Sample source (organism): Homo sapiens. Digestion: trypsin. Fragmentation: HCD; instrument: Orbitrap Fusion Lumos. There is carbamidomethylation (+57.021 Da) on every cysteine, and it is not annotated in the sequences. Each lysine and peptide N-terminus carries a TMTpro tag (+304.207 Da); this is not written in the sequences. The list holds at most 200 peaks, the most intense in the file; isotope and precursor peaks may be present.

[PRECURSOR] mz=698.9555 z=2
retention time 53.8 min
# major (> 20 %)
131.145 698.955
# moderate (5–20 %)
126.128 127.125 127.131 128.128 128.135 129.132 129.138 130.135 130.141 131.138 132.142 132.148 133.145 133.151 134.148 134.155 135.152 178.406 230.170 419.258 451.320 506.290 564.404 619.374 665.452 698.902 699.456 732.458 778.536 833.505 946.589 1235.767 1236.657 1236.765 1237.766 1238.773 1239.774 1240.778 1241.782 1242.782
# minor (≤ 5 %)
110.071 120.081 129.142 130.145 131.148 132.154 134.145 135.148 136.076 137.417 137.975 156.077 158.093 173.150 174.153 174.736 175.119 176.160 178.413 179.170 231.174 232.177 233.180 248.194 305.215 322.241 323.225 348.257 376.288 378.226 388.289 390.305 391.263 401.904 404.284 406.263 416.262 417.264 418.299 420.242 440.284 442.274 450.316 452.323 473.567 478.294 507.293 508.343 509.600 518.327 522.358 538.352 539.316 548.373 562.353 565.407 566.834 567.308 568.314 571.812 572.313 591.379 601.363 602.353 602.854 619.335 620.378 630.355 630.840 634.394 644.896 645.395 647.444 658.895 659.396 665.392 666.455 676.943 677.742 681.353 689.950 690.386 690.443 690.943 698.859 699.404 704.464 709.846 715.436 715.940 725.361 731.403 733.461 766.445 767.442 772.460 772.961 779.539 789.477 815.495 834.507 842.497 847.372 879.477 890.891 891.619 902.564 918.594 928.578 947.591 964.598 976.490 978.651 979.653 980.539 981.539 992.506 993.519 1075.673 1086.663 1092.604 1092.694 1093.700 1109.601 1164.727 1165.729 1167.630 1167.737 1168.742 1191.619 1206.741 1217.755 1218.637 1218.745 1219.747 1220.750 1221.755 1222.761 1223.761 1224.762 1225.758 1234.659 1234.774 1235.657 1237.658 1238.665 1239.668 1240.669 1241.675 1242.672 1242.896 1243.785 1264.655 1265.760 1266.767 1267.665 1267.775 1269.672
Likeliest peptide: NSLLTIK
Conf.: 50%
Lower-ranked matches: NSLLTLK (confidence 50%)
Observed mass: 1395.896 Da
Explained peaks for the leading candidate: 451.32 y1, 564.40 y2, 665.45 y3, 778.54 y4, 891.62 y5, 978.65 y6, 419.26 b1, 506.29 b2, 619.37 b3, 732.46 b4, 833.51 b5, 946.59 b6, 647.44 y3-H2O, 601.36 b3-H2O, 602.35 b3-NH3, 715.44 b4-NH3, 815.50 b5-H2O, 928.58 b6-H2O, 391.26 a1, 478.29 a2, 591.38 a3, 704.46 a4, 918.59 a6, 689.95 precursor-H2O^2, 690.44 precursor-NH3^2, 698.96 precursor^2, 305.22 cleaved tag, 126.13 reporter, 127.13 reporter, 127.13 reporter, 128.13 reporter, 128.14 reporter, 129.13 reporter, 129.14 reporter, 129.14 reporter, 130.14 reporter, 130.14 reporter, 130.15 reporter, 131.14 reporter, 131.15 reporter, 131.15 reporter, 132.14 reporter, 132.15 reporter, 132.15 reporter, 133.15 reporter, 133.15 reporter, 134.15 reporter, 134.15 reporter, 134.16 reporter, 135.15 reporter, 135.15 reporter, 452.32 y1 13C, 507.29 b2 13C, 565.41 y2 13C, 620.38 b3 13C, 666.46 y3 13C, 690.94 precursor-NH3^2 13C, 699.46 precursor^2 13C, 733.46 b4 13C, 779.54 y4 13C, 834.51 b5 13C, 947.59 b6 13C, 979.65 y6 13C